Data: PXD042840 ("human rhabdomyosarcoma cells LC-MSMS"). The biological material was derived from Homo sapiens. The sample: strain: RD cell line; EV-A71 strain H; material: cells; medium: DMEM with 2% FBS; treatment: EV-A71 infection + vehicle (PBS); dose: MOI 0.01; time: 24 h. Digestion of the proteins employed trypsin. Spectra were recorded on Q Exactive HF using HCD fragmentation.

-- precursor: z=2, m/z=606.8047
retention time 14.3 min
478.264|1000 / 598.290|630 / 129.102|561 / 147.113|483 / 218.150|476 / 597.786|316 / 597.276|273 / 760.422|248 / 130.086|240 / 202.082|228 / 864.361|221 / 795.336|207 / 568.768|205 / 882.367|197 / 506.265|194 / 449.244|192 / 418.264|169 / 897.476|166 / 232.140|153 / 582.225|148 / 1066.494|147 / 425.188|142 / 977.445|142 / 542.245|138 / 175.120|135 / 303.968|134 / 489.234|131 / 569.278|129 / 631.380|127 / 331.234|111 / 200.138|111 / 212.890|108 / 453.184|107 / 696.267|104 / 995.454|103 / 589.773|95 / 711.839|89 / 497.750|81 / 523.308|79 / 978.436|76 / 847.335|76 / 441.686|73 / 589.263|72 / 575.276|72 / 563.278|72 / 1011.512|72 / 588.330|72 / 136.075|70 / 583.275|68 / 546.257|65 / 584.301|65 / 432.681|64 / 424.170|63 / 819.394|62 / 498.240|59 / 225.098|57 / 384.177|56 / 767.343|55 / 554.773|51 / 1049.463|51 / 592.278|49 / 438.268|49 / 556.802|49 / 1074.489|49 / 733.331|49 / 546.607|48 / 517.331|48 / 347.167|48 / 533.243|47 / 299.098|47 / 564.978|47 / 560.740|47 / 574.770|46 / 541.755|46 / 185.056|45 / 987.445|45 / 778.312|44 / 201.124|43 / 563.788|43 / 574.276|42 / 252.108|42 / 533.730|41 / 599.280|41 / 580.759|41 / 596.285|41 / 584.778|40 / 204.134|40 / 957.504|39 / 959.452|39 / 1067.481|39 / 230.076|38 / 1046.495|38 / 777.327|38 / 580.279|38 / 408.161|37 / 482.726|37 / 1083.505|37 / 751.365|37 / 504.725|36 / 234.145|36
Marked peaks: y1 = 147.113, y2 = 218.150, y3 = 331.234, y4 = 418.264, y5 = 517.331, y6 = 631.380, y7 = 760.422, y8 = 897.476, y8(2+) = 449.244, y9 = 1011.512, y9(2+) = 506.265, y10(2+) = 563.278, b2 = 202.082, b4 = 453.184, b5 = 582.225, b6 = 696.267, b7 = 795.336, b8 = 882.367, b8(2+) = 441.686, b9 = 995.454, b10 = 1066.494, y1-H2O = 129.102, y1-NH3 = 130.086, y2-H2O = 200.138, y2-NH3 = 201.124, y9-NH3(2+) = 497.750, y10-NH3(2+) = 554.773, b2-NH3 = 185.056, b3-NH3 = 299.098, b7-H2O = 777.327, b7-NH3 = 778.312, b8-H2O = 864.361, b8-H2O(2+) = 432.681, b9-H2O = 977.445, b9-NH3 = 978.436, b10-NH3 = 1049.463, a4 = 425.188, a7 = 767.343, parent-H2O(2+) = 597.786, parent-NH3(2+) = 598.290, int. NH = 252.108
Proposed sequence: SNNHENVSLAK - 99%
Modified residues: none | Error: +4.4 ppm | Bond coverage: 10 of 10 | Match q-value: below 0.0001 | From protein: YTH domain-containing protein 1 (YTHDC1, Q96MU7) | Residues: 362-372 | Taxon: Homo sapiens | Observed mass: 1211.595 Da | Order taken from the database: none